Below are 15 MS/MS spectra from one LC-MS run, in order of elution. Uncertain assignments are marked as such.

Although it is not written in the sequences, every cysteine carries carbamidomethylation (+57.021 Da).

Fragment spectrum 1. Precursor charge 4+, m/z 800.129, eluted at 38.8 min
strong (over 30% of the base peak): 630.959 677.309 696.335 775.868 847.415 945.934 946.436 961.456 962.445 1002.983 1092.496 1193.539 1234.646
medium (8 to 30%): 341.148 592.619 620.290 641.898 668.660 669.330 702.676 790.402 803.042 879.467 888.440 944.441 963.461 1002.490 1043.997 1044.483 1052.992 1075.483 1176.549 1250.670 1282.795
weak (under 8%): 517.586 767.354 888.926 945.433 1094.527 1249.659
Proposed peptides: {"GRQLQEHAQRCGEPQDLTMNGLGNTEEK with an M+1 precursor": "fairly high, 90%"}
Theoretical neutral mass: 3195.4786 Da; Cleavages seen: 10 of 27; Order not shown by the fragments: G1-E13, P14-Q15, N24-K28
Ion assignments:
m/z 341.148: internal PQD
m/z 517.586: b13^3
m/z 592.619: b15^3
m/z 620.290: y5
m/z 630.959: b16^3
m/z 668.660: b17^3
m/z 677.309: y6
m/z 767.354: b13-NH3^2
m/z 775.868: b13^2
m/z 790.402: y7
m/z 803.042: b21^3
m/z 847.415: y8
m/z 944.441: y9-NH3
m/z 945.934: b16^2
m/z 946.436: b16^2+i
m/z 961.456: y9
m/z 1002.490: b17^2
m/z 1043.997: b18-H2O^2
m/z 1044.483: b18-NH3^2
m/z 1052.992: b18^2
m/z 1075.483: y10-NH3
m/z 1092.496: y10
m/z 1193.539: y11

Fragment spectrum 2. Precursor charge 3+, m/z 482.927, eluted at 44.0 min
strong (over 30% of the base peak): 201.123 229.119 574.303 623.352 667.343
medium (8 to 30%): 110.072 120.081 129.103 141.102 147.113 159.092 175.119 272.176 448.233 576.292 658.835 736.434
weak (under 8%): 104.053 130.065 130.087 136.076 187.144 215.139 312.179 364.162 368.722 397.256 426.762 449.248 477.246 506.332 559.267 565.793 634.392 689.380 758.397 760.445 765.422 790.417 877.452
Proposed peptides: {"IWNRSTLQCIR": "high, 99%"}
Theoretical neutral mass: 1445.7562 Da; Cleavages seen: 8 of 10; Order not shown by the fragments: N3-R4, C9-I10
Ion assignments:
m/z 159.092: immonium W
m/z 175.119: y1
m/z 187.144: internal TL-CO
m/z 215.139: internal TL
m/z 272.176: a2
m/z 448.233: y3
m/z 477.246: parent-NH3^3
m/z 559.267: y4-NH3
m/z 565.793: y9-NH3^2
m/z 574.303: y9^2
m/z 576.292: y4
m/z 658.835: y10-NH3^2
m/z 667.343: y10^2
m/z 689.380: y5
m/z 758.397: b6
m/z 790.417: y6
m/z 877.452: y7

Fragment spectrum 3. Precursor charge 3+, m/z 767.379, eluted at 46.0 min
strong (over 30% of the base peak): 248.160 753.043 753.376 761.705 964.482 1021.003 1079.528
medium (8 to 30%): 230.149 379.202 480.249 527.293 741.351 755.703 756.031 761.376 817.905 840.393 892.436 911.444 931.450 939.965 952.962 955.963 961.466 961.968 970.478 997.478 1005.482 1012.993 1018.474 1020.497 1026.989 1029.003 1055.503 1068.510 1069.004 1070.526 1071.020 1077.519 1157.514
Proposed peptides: {"[Carbamyl]-VTEGQQERLERQHWTMTK": "high, 99%"}
Theoretical neutral mass: 2299.1128 Da; Cleavages seen: 9 of 17; Order not shown by the fragments: G4-R11, Q12-H13
Ion assignments:
m/z 230.149: y2-H2O
m/z 248.160: y2
m/z 379.202: y3
m/z 480.249: y4
m/z 527.293: internal QERL
m/z 761.376: parent-H2O^3
m/z 761.705: parent-NH3^3
m/z 817.905: b13^2
m/z 931.450: y7
m/z 952.962: b15-NH3^2
m/z 955.963: y15-NH3^2
m/z 961.466: b15^2
m/z 961.968: b15^2+i
m/z 964.482: y15^2
m/z 1018.474: b16-NH3^2
m/z 1020.497: y16-NH3^2
m/z 1021.003: y16-NH3^2+i
m/z 1026.989: b16^2
m/z 1029.003: y16^2
m/z 1068.510: b17-H2O^2
m/z 1069.004: b17-NH3^2
m/z 1070.526: y8-NH3
m/z 1071.020: y17-NH3^2
m/z 1077.519: b17^2
m/z 1079.528: y17^2

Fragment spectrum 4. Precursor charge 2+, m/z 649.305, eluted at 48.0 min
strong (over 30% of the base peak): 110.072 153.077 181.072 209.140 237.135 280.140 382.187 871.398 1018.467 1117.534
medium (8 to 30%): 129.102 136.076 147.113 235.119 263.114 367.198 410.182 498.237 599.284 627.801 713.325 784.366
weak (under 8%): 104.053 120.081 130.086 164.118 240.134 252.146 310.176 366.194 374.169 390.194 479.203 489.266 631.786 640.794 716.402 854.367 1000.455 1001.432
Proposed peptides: {"[Carbamyl]-HVFSANTMGYK": "high, 99%"}
Theoretical neutral mass: 1296.5921 Da; Cleavages seen: 10 of 10; Order not shown by the fragments: none
Ion assignments:
m/z 104.053: immonium M
m/z 110.072: immonium H
m/z 120.081: immonium F
m/z 129.102: y1-H2O
m/z 130.086: y1-NH3
m/z 136.076: immonium Y
m/z 147.113: y1
m/z 153.077: a1
m/z 181.072: b1
m/z 252.146: a2
m/z 280.140: b2
m/z 310.176: y2
m/z 367.198: y3
m/z 374.169: internal SANT
m/z 498.237: y4
m/z 599.284: y5
m/z 640.794: parent-NH3^2
m/z 713.325: y6
m/z 784.366: y7
m/z 854.367: y8-NH3
m/z 871.398: y8
m/z 1000.455: y9-H2O
m/z 1001.432: y9-NH3
m/z 1018.467: y9
m/z 1117.534: y10

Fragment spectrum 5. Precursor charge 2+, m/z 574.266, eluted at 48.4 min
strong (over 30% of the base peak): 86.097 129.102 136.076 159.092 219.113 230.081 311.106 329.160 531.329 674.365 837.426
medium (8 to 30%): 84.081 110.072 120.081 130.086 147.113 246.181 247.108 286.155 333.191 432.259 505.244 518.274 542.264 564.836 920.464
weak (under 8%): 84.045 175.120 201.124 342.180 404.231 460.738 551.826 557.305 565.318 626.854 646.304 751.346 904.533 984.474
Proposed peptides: {"YM[Oxidation]YGVNAWK": "high, 99%"}
Theoretical neutral mass: 1146.5168 Da; Cleavages seen: 7 of 8; Order not shown by the fragments: G4-V5
Ion assignments:
m/z 84.081: immonium K-NH3
m/z 129.102: y1-H2O
m/z 130.086: y1-NH3
m/z 136.076: immonium Y
m/z 147.113: y1
m/z 159.092: immonium W
m/z 247.108: b2-CH4SO
m/z 311.106: b2
m/z 333.191: y2
m/z 342.180: internal GVNA
m/z 404.231: y3
m/z 518.274: y4
m/z 542.264: parent-CH4SO^2
m/z 674.365: y6
m/z 751.346: b7-CH4SO
m/z 837.426: y7
m/z 920.464: y8-CH4SO
m/z 984.474: y8

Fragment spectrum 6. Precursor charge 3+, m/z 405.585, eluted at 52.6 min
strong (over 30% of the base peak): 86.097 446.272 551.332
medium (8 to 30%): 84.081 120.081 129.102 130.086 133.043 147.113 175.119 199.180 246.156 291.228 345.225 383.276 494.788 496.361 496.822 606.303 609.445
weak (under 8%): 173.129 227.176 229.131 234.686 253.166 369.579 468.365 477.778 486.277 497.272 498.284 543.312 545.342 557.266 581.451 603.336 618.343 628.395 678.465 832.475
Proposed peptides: {"ILRLLCTVAR": "high, 99%"}
Theoretical neutral mass: 1213.7329 Da; Cleavages seen: 9 of 9; Order not shown by the fragments: none
Ion assignments:
m/z 86.097: immonium L/I
m/z 133.043: immonium C(cam)
m/z 175.119: y1
m/z 199.180: a2
m/z 227.176: b2
m/z 229.131: y2-NH3
m/z 246.156: y2
m/z 345.225: y3
m/z 383.276: b3
m/z 446.272: y4
m/z 468.365: a4
m/z 486.277: y8-NH3^2
m/z 494.788: y8^2
m/z 496.361: b4
m/z 551.332: y9^2
m/z 581.451: a5
m/z 606.303: y5
m/z 609.445: b5
m/z 832.475: y7

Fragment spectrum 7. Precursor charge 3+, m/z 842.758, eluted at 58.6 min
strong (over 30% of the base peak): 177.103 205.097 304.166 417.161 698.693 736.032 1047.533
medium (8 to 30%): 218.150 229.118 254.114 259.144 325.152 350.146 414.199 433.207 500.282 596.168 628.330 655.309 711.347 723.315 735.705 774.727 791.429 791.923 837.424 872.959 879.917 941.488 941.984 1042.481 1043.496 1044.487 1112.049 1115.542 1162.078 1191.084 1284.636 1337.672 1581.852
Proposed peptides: {"GFVEPDHYVVVGAQRDAWGPGAAK": "fairly high, 90%"}
Theoretical neutral mass: 2525.2452 Da; Cleavages seen: 10 of 23; Order not shown by the fragments: G1-F2, P5-D6, G12-W18, G19-A22, A23-K24
Ion assignments:
m/z 177.103: a2
m/z 205.097: b2
m/z 218.150: y2
m/z 229.118: internal VE
m/z 304.166: b3
m/z 350.146: internal PDH
m/z 433.207: b4
m/z 500.282: y6
m/z 711.347: internal PDHYVV
m/z 774.727: y22^3
m/z 791.429: y16^2
m/z 872.959: y17^2
m/z 941.488: y18^2
m/z 941.984: y18^2+i
m/z 1044.487: b9
m/z 1047.533: y20^2
m/z 1112.049: y21^2
m/z 1284.636: y13
m/z 1581.852: y16

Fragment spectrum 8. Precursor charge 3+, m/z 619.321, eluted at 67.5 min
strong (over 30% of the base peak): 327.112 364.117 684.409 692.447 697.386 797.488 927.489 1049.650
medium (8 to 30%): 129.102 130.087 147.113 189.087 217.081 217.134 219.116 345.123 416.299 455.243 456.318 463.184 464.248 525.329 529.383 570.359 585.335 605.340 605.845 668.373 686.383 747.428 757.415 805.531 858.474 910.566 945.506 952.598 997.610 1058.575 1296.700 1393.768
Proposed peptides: {"SEM[Oxidation]VPSCPFIYIIRK": "high, 99%"}
Theoretical neutral mass: 1854.9372 Da; Cleavages seen: 12 of 14; Order not shown by the fragments: S1-E2, I13-R14
Ion assignments:
m/z 129.102: y1-H2O
m/z 130.087: y1-NH3
m/z 147.113: y1
m/z 189.087: a2
m/z 217.081: b2
m/z 327.112: internal PSC-H2O
m/z 345.123: internal PSC
m/z 364.117: b3
m/z 416.299: y3
m/z 463.184: b4
m/z 525.329: y8^2
m/z 529.383: y4
m/z 605.340: y9^2
m/z 605.845: y9^2+i
m/z 692.447: y5
m/z 697.386: y11^2
m/z 805.531: y6
m/z 952.598: y7
m/z 1049.650: y8
m/z 1296.700: y10
m/z 1393.768: y11

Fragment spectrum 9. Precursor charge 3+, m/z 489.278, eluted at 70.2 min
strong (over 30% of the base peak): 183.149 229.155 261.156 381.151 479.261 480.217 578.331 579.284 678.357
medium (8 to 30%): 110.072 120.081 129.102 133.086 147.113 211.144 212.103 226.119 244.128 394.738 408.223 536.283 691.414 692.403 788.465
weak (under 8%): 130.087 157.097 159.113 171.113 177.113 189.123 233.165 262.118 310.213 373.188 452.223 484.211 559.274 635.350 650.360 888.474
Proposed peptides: {"[Carbamyl]-AEHVVVPIVAFNK": "high, 99%"}
Theoretical neutral mass: 1464.8089 Da; Cleavages seen: 10 of 12; Order not shown by the fragments: A1-H3
Ion assignments:
m/z 110.072: immonium H
m/z 120.081: immonium F
m/z 129.102: y1-H2O
m/z 130.087: y1-NH3
m/z 147.113: y1
m/z 171.113: internal VA
m/z 183.149: internal PI-CO
m/z 211.144: internal PI
m/z 244.128: y2-NH3
m/z 261.156: y2
m/z 262.118: internal FN
m/z 310.213: internal VPI
m/z 381.151: b3
m/z 394.738: y7^2
m/z 408.223: y3
m/z 452.223: a4
m/z 479.261: y4
m/z 480.217: b4
m/z 578.331: y5
m/z 579.284: b5
m/z 650.360: a6
m/z 678.357: b6
m/z 691.414: y6
m/z 788.465: y7

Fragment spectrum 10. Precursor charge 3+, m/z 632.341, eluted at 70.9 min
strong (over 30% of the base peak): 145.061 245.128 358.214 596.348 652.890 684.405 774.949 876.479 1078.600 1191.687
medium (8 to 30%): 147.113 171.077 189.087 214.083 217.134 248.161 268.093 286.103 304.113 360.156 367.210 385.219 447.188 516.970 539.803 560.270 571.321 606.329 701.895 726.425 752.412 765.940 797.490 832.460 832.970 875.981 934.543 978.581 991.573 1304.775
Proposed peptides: {"[Carbamyl]-TSDPFILSGHILSVHTK": "high, 99%"}
Theoretical neutral mass: 1893.9949 Da; Cleavages seen: 15 of 16; Order not shown by the fragments: S13-V14
Ion assignments:
m/z 145.061: b1
m/z 147.113: y1
m/z 214.083: b2-H2O
m/z 217.134: internal PF-CO
m/z 245.128: internal PF
m/z 248.161: y2
m/z 358.214: internal PFI
m/z 360.156: internal DPF
m/z 367.210: y3-H2O
m/z 385.219: y3
m/z 447.188: internal SDPF
m/z 516.970: y14^3
m/z 539.803: y10^2
m/z 571.321: y5
m/z 596.348: y11^2
m/z 652.890: y12^2
m/z 684.405: y6
m/z 726.425: y13^2
m/z 765.940: y14-H2O^2
m/z 774.949: y14^2
m/z 797.490: y7
m/z 832.460: y15^2
m/z 875.981: y16^2
m/z 876.479: y16^2+i
m/z 934.543: y8
m/z 991.573: y9
m/z 1078.600: y10
m/z 1191.687: y11
m/z 1304.775: y12

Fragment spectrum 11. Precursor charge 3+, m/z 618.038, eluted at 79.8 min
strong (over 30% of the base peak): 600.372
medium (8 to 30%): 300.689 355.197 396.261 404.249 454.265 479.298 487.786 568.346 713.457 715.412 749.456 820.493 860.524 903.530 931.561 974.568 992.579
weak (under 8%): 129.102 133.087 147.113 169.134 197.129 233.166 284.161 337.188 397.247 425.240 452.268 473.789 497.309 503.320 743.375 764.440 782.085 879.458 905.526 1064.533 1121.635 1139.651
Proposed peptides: {"[Gln->pyro-Glu]-QVTIKPVATAFLPVSAVK": "high, 99%"}
Theoretical neutral mass: 1851.0870 Da; Cleavages seen: 10 of 17; Order not shown by the fragments: Q1-I4, K5-V7, S15-V17
Ion assignments:
m/z 129.102: y1-H2O
m/z 147.113: y1
m/z 169.134: internal PV-CO
m/z 197.129: internal PV
m/z 284.161: a3
m/z 300.689: y6^2
m/z 355.197: internal PVSA
m/z 396.261: internal KPVA
m/z 397.247: a4
m/z 404.249: y4
m/z 425.240: b4
m/z 452.268: b9-H2O^2
m/z 454.265: internal PVSAV
m/z 487.786: b10-H2O^2
m/z 503.320: y5
m/z 600.372: y6
m/z 713.457: y7
m/z 749.456: b7
m/z 820.493: b8
m/z 860.524: y8
m/z 903.530: b9-H2O
m/z 931.561: y9
m/z 974.568: b10-H2O
m/z 992.579: b10
m/z 1121.635: b11-H2O
m/z 1139.651: b11

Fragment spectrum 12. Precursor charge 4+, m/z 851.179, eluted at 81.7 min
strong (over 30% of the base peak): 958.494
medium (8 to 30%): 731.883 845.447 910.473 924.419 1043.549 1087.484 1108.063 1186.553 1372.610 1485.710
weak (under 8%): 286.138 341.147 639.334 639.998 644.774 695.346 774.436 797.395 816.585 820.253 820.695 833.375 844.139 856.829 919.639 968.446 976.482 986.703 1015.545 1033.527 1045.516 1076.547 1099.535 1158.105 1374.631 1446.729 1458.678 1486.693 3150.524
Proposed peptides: {"FEAHPNDLYVEGLPENIPFRSPSWYGIPR with an M+1 precursor": "fairly high, 90%"}
Theoretical neutral mass: 3399.6677 Da; Cleavages seen: 8 of 28; Order not shown by the fragments: F1-L8, P14-E15, N16-I17, P18-R29
Ion assignments:
m/z 286.138: internal VEG
m/z 341.147: internal PEN
m/z 639.334: y16^3
m/z 731.883: y12^2
m/z 845.447: y14^2
m/z 924.419: b8
m/z 958.494: y16^2
m/z 1043.549: y18^2
m/z 1045.516: y9-NH3
m/z 1087.484: b9
m/z 1108.063: y19^2
m/z 1186.553: b10
m/z 1372.610: b12
m/z 1485.710: b13

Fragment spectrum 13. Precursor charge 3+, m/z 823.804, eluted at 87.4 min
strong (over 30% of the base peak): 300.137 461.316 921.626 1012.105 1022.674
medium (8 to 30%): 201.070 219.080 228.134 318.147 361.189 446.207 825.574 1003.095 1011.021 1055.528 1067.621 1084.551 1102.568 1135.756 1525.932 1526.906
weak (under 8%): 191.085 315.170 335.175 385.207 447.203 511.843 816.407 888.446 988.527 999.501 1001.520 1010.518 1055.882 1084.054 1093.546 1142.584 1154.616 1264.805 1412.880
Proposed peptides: {"MSVQPTVSLGGFEITPPVVLRLK with an M+1 precursor": "fairly high, 90%"}
Theoretical neutral mass: 2467.3873 Da; Cleavages seen: 8 of 22; Order not shown by the fragments: M1-S2, P5-L9, G10-F12, P16-K23
Ion assignments:
m/z 191.085: a2
m/z 201.070: b2-H2O
m/z 219.080: b2
m/z 228.134: internal VQ
m/z 300.137: b3-H2O
m/z 318.147: b3
m/z 385.207: internal PTVS
m/z 446.207: b4
m/z 461.316: y8^2
m/z 511.843: y9^2
m/z 921.626: y8
m/z 1003.095: y19-H2O^2
m/z 1012.105: y19^2
m/z 1022.674: y9
m/z 1067.621: y20-NH3^2
m/z 1135.756: y10
m/z 1264.805: y11
m/z 1525.932: y14

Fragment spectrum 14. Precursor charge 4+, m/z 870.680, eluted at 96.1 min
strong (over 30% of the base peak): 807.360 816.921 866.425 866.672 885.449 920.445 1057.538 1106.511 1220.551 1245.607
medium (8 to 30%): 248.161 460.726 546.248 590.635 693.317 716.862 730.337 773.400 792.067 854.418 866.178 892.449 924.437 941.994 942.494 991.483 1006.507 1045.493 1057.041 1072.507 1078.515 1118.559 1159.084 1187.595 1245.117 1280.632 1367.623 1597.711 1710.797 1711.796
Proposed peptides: {"[Gln->pyro-Glu]-QRFMFNIADGGFTELHSLWQNEERAATVTK": "high, 99%"}
Theoretical neutral mass: 3478.6728 Da; Cleavages seen: 16 of 29; Order not shown by the fragments: Q1-M4, W19-V28, T29-K30
Ion assignments:
m/z 248.161: y2
m/z 460.726: b7^2
m/z 546.248: b4
m/z 590.635: y15^3
m/z 693.317: b5
m/z 716.862: y12^2
m/z 773.400: y13^2
m/z 792.067: y21^3
m/z 807.360: b6
m/z 816.921: y14^2
m/z 866.178: parent-H2O^4
m/z 866.425: parent-NH3^4
m/z 866.672: parent-NH3^4+i
m/z 885.449: y15^2
m/z 892.449: a7
m/z 920.445: b7
m/z 924.437: b16^2
m/z 941.994: y16^2
m/z 942.494: y16^2+i
m/z 991.483: b8
m/z 1006.507: y17^2
m/z 1057.041: y18^2
m/z 1057.538: y18^2+i
m/z 1078.515: a9
m/z 1106.511: b9
m/z 1159.084: y20^2
m/z 1187.595: y21^2
m/z 1220.551: b11
m/z 1245.117: y22^2
m/z 1280.632: y23^2
m/z 1367.623: b12
m/z 1597.711: b14
m/z 1710.797: b15
m/z 1711.796: b15+i

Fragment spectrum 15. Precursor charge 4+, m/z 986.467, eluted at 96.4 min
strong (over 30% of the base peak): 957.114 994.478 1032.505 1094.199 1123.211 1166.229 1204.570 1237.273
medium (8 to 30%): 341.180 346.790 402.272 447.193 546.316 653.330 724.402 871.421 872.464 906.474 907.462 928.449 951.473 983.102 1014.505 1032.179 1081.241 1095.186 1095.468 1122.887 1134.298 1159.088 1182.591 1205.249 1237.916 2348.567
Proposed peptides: {"MTVDESGQLISCSMDDTVRYTSLMLRDYSGQGVVK with an M+1 precursor": "low, 60%"}
Ion assignments:
m/z 402.272: y4
m/z 447.193: b4
m/z 724.402: y13-H2O^2
m/z 994.478: y26^3
m/z 1032.179: y27^3
m/z 1032.505: y27^3+i
m/z 1122.887: y30^3
m/z 1237.273: y33^3

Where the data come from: organism=Homo sapiens. Digest: trypsin. MS/MS fragmentation: HCD.